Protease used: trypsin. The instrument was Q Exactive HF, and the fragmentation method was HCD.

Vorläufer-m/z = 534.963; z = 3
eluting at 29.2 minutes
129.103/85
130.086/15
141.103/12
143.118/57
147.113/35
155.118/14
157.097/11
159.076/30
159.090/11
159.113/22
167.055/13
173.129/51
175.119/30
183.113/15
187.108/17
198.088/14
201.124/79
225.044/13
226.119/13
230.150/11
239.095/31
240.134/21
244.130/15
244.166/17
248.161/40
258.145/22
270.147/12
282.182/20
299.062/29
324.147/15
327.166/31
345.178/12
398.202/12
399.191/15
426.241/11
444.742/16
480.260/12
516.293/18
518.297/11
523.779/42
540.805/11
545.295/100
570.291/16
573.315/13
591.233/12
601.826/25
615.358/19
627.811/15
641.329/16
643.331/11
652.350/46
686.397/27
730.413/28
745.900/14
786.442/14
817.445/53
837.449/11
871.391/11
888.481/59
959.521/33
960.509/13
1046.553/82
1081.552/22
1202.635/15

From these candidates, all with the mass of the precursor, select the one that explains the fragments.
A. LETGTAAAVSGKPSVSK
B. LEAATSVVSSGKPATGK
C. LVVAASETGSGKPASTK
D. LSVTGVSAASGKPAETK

LSVTGVSAASGKPAETK (D).

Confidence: almost certain
Fragment matches:
| m/z | ion |
|---|---|
| 545.295 | y5 |
| 129.103 | y1-H2O |
| 1046.553 | y11 |
| 201.124 | b2 |
| 888.481 | y9 |
| 817.445 | y8 |
| 173.129 | a2 |
| 652.350 | y14^2 |
| 523.779 | y11^2 |
| 248.161 | y2 |
| 147.113 | y1 |
| 959.521 | y10 |
| 159.076 | TG internal |
| 730.413 | y7 |
| 601.826 | y13^2 |
| 159.113 | SV-CO internal |
| 258.145 | VTG internal |
| 240.134 | VTG-H2O internal |
| 282.182 | b3-H2O |
| 187.108 | SV internal |
| 444.742 | y9^2 |
| 1202.635 | y13 |
| 183.113 | b2-H2O |
| 244.130 | GVS internal |
| 130.086 | y1-NH3 |
| 399.191 | PAET internal |
| 786.442 | b9 |
| 226.119 | GVS-H2O internal |
| 573.315 | y12^2 |
| 345.178 | SVTG internal |
| 480.260 | y10^2 |
| 157.097 | GV internal |
| 230.150 | y2-H2O |